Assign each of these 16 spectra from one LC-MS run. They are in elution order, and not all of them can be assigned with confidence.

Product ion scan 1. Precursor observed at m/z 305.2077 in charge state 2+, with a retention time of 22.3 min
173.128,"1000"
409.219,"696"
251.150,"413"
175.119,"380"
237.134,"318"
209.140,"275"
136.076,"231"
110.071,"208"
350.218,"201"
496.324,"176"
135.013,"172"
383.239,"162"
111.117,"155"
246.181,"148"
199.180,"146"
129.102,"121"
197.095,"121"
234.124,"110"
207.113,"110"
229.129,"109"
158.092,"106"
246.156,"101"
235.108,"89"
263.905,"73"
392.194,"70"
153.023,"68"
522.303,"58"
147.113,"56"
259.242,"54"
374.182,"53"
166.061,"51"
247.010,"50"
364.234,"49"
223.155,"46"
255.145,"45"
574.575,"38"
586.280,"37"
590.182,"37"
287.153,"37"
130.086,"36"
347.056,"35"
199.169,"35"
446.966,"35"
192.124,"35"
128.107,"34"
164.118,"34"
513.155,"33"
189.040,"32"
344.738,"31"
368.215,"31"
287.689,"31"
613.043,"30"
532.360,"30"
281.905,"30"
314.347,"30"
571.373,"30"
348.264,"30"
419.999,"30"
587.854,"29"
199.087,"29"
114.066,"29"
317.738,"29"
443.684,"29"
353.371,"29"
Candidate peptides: unassigned

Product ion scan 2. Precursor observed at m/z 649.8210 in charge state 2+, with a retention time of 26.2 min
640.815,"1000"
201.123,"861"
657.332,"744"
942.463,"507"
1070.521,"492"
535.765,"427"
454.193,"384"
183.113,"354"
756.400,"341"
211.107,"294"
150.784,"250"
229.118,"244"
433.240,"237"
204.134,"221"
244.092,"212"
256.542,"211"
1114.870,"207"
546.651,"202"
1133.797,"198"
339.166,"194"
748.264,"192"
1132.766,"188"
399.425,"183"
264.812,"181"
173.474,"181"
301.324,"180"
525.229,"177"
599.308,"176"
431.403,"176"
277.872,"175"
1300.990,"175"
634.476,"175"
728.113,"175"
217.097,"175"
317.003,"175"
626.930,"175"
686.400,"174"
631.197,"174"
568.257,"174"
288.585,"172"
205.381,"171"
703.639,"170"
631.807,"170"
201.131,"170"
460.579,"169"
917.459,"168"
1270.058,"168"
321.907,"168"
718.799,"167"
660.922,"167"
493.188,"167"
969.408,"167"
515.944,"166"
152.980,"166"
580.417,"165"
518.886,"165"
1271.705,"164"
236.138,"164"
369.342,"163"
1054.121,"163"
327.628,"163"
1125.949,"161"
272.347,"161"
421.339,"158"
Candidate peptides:
1. EVGADAVSHGATGK, 90%
Matched intensity: 42%; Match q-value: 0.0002
Fragment matches: 204.134 y2, 433.240 y5, 657.332 y7, 756.400 y8, 942.463 y10, 1070.521 y12, 535.765 y12^2, 229.118 b2, 211.107 b2-H2O, 339.166 b4-H2O, 454.193 b5-H2O, 525.229 b6-H2O, 201.123 a2, 640.815 precursor-H2O^2, 244.092 int GAD

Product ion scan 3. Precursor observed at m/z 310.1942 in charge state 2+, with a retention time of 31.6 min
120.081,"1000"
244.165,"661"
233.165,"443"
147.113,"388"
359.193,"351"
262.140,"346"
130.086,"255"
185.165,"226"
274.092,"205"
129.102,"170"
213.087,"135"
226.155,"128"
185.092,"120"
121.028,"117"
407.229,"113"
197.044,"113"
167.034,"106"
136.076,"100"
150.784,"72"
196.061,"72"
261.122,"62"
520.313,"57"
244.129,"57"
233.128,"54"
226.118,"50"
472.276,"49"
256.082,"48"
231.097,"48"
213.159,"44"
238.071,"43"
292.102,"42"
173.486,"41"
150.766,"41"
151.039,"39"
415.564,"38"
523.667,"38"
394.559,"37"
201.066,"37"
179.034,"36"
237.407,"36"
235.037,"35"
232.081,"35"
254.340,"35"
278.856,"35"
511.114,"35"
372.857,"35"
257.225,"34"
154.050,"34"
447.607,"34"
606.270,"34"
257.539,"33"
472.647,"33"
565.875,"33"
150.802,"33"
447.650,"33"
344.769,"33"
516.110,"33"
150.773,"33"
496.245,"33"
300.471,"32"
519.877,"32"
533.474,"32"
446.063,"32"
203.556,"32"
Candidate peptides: not identified

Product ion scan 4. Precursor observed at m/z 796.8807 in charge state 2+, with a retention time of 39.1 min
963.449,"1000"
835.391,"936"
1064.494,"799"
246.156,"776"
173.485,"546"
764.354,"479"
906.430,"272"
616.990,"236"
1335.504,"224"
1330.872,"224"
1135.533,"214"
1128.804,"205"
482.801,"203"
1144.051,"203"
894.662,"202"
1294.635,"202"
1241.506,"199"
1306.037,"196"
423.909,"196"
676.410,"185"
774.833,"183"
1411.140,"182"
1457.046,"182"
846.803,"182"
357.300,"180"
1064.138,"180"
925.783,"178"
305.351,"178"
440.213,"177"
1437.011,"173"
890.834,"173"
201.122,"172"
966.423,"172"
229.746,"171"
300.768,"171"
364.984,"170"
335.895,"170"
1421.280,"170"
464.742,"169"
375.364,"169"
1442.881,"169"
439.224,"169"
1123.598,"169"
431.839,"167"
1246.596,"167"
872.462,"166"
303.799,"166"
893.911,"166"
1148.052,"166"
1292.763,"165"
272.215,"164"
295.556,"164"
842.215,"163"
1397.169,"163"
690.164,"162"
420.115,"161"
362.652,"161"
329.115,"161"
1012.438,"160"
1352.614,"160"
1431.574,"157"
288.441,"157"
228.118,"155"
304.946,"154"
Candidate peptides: unknown

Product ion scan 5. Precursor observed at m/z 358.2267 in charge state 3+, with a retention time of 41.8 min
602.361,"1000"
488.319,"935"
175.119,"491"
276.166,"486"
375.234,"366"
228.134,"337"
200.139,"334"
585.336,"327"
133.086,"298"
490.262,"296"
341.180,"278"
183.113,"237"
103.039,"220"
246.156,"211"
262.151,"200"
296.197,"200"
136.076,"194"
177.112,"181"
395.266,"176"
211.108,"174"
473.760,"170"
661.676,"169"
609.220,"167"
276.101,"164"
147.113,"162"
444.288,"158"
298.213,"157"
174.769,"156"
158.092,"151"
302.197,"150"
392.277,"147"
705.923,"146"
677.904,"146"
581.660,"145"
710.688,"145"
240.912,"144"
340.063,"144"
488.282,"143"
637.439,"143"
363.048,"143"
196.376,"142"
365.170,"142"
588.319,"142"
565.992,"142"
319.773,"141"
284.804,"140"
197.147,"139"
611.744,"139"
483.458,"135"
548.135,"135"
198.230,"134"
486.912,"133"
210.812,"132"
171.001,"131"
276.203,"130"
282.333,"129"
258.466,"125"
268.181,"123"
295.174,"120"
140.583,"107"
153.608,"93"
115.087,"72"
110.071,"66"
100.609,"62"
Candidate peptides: no reliable match

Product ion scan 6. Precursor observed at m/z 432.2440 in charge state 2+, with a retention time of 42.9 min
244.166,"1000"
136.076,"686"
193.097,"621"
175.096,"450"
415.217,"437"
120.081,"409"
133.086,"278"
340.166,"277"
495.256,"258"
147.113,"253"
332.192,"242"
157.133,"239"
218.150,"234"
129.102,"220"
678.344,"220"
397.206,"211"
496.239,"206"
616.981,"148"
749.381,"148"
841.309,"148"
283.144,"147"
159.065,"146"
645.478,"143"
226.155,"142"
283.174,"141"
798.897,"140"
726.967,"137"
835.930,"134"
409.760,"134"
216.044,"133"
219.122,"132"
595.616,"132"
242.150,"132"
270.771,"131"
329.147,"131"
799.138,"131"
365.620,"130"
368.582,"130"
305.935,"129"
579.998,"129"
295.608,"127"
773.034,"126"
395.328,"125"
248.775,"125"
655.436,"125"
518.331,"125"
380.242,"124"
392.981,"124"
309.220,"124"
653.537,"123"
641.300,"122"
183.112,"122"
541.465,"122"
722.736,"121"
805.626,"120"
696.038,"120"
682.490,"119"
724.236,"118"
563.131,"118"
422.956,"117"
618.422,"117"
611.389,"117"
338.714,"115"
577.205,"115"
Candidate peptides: no confident match

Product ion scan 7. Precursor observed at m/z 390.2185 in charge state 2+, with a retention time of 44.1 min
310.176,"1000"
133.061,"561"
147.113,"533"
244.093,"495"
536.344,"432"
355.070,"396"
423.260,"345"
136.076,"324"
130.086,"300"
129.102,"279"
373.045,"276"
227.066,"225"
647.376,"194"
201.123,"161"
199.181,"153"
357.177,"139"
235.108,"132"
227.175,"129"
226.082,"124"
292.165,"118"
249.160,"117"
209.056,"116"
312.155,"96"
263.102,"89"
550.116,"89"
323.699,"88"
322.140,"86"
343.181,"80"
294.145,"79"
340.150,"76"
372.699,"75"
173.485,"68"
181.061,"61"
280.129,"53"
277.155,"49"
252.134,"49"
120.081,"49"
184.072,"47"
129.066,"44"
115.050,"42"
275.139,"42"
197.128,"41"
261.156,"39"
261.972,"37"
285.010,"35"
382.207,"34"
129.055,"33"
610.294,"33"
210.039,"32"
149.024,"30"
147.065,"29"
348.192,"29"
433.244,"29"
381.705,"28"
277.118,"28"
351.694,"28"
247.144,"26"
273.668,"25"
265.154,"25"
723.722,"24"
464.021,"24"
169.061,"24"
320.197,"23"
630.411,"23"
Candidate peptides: no peptide assigned

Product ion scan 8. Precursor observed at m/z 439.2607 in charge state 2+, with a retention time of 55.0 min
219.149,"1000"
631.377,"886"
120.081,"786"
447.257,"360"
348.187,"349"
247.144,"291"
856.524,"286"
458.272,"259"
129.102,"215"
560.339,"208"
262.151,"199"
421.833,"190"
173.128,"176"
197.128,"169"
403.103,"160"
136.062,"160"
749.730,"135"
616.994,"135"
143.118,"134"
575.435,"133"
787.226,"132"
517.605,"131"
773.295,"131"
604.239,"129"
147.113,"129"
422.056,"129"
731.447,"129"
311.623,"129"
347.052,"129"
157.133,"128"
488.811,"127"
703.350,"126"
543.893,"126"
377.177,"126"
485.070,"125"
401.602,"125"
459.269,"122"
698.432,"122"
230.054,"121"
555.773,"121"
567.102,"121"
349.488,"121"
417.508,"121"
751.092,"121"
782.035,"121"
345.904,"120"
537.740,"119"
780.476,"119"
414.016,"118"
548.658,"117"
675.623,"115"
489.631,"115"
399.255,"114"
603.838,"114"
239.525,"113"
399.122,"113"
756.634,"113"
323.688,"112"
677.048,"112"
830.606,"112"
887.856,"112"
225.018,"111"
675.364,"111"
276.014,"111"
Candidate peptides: no confident match

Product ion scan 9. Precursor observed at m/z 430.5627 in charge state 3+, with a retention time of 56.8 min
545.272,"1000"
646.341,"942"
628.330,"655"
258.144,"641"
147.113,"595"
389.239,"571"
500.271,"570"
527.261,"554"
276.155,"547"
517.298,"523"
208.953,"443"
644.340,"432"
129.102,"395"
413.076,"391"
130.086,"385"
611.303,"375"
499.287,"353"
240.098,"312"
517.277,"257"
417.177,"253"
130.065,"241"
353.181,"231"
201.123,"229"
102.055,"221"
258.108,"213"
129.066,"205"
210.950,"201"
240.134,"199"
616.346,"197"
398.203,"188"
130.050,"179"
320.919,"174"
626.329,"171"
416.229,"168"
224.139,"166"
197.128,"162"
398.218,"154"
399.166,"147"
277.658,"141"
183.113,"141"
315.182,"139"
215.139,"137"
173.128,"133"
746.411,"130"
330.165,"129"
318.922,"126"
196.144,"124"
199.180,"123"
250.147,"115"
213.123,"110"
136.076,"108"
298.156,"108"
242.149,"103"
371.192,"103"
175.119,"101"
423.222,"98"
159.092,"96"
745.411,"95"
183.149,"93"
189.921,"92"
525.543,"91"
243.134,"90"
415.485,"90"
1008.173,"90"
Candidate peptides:
1. KWTEVEQLEK, 99%
Matched intensity: 70%; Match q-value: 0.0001
Fragment matches: 147.113 y1, 276.155 y2, 389.239 y3, 517.298 y4, 646.341 y5, 745.411 y6, 315.182 b2, 416.229 b3, 545.272 b4, 644.340 b5, 129.102 y1-H2O, 130.086 y1-NH3, 258.144 y2-H2O, 499.287 y4-H2O, 500.271 y4-NH3, 250.147 y4-H2O^2, 628.330 y5-H2O, 298.156 b2-NH3, 398.218 b3-H2O, 527.261 b4-H2O, 626.329 b5-H2O, 517.277 a4, 616.346 a5, 215.139 int LE-CO, 240.098 int EQ-H2O, 242.149 int QL, 243.134 int LE, 258.108 int EQ, 330.165 int TEV, 353.181 int EQL-H2O, 371.192 int EQL, 399.166 int WTE-H2O, 417.177 int WTE, 102.055 immonium E, 159.092 immonium W

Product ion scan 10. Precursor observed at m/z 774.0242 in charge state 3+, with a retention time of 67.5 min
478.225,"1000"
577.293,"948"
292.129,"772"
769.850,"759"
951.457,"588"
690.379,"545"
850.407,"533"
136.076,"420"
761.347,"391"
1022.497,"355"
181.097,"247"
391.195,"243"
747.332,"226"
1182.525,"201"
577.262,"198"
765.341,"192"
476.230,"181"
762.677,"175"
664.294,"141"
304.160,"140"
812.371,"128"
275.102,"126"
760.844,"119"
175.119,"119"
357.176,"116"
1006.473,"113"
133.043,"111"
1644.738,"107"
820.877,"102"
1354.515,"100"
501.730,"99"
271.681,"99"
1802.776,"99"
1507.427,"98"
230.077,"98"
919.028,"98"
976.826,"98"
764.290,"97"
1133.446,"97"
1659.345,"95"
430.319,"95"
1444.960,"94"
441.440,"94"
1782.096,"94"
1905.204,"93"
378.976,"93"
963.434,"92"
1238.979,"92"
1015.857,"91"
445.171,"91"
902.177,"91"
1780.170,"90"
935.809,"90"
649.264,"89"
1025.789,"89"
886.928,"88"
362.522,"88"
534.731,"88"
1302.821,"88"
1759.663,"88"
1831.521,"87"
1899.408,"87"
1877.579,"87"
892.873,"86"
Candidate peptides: no confident match

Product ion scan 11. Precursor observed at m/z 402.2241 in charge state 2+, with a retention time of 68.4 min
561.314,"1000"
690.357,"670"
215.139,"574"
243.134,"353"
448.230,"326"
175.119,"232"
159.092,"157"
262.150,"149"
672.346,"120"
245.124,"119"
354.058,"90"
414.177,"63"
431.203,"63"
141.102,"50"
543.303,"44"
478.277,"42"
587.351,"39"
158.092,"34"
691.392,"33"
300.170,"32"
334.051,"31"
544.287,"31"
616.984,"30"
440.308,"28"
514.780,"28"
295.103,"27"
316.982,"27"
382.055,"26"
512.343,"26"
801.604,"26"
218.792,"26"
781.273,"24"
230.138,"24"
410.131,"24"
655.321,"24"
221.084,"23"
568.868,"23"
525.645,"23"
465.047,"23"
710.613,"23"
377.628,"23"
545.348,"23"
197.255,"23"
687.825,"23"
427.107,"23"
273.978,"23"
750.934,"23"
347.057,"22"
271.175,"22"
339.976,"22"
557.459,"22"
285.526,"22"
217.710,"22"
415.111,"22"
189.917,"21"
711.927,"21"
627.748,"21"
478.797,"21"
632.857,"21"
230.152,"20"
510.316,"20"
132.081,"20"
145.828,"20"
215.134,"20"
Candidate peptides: not identified

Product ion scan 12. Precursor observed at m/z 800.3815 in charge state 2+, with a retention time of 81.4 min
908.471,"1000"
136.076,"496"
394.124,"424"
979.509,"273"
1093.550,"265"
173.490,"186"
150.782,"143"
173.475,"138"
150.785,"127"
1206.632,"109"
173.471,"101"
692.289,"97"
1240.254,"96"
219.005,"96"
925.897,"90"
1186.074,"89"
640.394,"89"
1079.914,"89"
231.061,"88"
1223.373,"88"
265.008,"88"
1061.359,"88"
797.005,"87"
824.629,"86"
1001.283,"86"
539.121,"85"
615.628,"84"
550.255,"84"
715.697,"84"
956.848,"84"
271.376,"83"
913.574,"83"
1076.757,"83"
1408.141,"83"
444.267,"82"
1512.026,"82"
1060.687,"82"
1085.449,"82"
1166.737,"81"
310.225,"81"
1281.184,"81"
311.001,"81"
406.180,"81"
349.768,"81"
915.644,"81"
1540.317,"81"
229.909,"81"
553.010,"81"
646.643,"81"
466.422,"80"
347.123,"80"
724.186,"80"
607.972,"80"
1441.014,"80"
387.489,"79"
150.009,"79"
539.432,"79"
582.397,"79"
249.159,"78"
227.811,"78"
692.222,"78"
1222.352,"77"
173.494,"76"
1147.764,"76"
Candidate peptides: unknown

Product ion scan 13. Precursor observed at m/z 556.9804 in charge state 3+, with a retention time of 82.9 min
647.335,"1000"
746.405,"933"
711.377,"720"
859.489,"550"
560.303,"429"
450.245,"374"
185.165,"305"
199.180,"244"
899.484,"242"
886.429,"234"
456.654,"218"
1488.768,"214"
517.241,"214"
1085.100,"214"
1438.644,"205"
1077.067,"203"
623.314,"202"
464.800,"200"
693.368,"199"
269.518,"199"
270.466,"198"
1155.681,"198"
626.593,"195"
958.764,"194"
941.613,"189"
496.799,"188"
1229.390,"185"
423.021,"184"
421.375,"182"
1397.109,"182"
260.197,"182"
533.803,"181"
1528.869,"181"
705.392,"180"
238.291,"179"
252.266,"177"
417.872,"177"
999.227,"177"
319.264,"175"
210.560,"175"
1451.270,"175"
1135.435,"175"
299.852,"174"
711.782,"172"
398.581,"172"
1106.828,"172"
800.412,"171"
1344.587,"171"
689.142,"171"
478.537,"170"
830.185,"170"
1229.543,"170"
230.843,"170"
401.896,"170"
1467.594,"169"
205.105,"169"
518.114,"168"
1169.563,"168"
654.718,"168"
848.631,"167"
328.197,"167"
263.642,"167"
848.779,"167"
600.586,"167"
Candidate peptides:
1. QLAAAGAGAVLVSGNELK, 90%
Matched intensity: 30%; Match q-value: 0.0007
Fragment matches: 260.197 y2, 560.303 y5, 647.335 y6, 746.405 y7, 859.489 y8, 711.377 b9, 705.392 y16-H2O^2, 623.314 b8-NH3, 693.368 b9-H2O

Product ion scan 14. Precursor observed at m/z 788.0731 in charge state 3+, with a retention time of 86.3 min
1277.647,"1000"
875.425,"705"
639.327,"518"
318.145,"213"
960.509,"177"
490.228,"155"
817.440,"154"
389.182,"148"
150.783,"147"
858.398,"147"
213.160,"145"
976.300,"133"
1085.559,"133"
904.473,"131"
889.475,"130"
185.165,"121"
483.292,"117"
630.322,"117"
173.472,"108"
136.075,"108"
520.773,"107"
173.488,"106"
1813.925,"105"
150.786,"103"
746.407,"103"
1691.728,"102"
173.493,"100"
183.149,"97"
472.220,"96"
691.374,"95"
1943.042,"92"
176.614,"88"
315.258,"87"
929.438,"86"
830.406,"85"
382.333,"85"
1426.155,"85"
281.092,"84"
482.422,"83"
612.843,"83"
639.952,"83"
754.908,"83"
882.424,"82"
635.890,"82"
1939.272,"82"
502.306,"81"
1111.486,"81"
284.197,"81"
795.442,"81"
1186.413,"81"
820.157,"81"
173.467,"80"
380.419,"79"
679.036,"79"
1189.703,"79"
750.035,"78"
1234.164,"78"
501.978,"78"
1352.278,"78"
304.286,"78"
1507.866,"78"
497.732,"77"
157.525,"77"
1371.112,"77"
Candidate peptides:
1. VIAQAYDNPIPGYATPTTSNLR, 90%
Matched intensity: 49%; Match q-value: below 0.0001
Fragment matches: 691.374 y6, 889.475 y8, 960.509 y9, 1277.647 y12, 639.327 y12^2, 213.160 b2, 284.197 b3, 483.292 b5, 875.425 b8, 1085.559 b10, 630.322 y12-H2O^2, 858.398 b8-NH3, 185.165 a2, 318.145 int PGY, 389.182 int PGYA, 490.228 int PGYAT, 136.075 immonium Y

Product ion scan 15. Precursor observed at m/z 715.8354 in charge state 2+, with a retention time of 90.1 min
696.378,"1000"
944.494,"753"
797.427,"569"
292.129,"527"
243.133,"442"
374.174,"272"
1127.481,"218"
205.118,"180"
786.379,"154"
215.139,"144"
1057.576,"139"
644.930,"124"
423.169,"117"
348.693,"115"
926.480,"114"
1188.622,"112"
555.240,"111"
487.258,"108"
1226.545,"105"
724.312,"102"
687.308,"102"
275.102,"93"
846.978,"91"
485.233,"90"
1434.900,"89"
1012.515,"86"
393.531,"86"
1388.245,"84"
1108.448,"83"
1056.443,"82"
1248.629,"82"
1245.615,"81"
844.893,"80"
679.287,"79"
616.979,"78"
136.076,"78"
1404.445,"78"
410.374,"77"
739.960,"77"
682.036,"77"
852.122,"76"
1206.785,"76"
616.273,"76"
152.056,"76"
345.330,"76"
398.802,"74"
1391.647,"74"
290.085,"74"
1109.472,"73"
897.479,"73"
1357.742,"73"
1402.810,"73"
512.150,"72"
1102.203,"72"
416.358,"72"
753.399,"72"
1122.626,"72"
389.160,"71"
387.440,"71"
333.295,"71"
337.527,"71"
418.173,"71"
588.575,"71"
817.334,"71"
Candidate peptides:
1. YQMPGFSSGTAVVS, 90%
Matched intensity: 18%; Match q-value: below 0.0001
Fragment matches: 205.118 y2, 292.129 b2, 423.169 b3, 724.312 b6, 1056.443 b10, 1127.481 b11, 1226.545 b12, 275.102 b2-NH3, 1109.472 b11-H2O, 136.076 immonium Y

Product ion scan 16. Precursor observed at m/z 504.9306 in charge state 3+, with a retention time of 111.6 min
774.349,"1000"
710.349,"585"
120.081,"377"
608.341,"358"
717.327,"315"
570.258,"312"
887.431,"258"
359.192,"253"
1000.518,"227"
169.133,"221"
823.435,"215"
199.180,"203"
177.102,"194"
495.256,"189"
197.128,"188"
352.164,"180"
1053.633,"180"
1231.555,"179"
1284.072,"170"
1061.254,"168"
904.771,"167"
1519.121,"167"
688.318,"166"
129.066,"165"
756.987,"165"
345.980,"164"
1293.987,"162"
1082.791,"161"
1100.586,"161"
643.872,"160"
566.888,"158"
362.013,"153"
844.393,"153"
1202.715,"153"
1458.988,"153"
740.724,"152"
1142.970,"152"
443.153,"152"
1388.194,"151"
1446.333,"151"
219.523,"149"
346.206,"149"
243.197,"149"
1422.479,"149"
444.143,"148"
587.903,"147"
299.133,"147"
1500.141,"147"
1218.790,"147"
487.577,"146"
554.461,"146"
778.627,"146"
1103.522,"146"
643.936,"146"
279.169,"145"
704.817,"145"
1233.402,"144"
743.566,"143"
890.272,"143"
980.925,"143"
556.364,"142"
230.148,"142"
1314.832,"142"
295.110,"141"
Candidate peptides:
1. GATSPVLLGFFM[Oxidation]EK, 90%
Matched intensity: 37%; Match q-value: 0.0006
Fragment matches: 570.258 y4, 717.327 y5, 774.349 y6, 887.431 y7, 1000.518 y8, 129.066 b2, 359.192 y3-CH4SO, 710.349 y6-CH4SO, 823.435 y7-CH4SO, 299.133 b4-H2O, 495.256 b6-H2O, 608.341 b7-H2O, 352.164 int GFF, 120.081 immonium F

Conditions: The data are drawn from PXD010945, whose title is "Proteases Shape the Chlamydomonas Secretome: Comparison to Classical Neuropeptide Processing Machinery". Species sampled: Chlamydomonas reinhardtii. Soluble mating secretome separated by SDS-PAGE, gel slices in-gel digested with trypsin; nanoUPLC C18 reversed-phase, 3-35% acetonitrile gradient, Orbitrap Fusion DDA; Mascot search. Conditions of this sample: material: soluble secretome of mating gametes; extract: SDS-PAGE gel slice, tryptic digest. Proteolytic enzyme: trypsin. Analysis was carried out on Orbitrap Fusion.